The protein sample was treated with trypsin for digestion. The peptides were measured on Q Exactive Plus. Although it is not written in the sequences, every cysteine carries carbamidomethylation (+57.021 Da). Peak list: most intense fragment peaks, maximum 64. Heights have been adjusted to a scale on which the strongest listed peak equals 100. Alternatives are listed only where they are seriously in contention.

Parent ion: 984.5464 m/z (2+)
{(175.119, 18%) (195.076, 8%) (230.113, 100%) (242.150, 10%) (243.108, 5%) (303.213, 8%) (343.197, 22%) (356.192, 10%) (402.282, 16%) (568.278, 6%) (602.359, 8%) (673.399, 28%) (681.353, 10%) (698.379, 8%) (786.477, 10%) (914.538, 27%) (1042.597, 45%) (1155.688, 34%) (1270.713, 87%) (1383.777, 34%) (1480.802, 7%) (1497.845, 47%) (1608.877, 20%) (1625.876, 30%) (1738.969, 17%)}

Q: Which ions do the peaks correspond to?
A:
175.119 y1
230.113 b2
242.150 internal QI
243.108 internal QN
303.213 y2
343.197 b3
356.192 internal IQN
402.282 y3
568.278 b5-NH3
602.359 y5
673.399 y6
681.353 b6-NH3
698.379 b6
786.477 y7
914.538 y8
1042.597 y9
1155.688 y10
1270.713 y11
1383.777 y12
1480.802 y13-NH3
1497.845 y13
1608.877 y14-NH3
1625.876 y14
1738.969 y15

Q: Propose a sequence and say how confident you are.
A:
1. TQIQNIDIQQLAAEVKR, probability 99%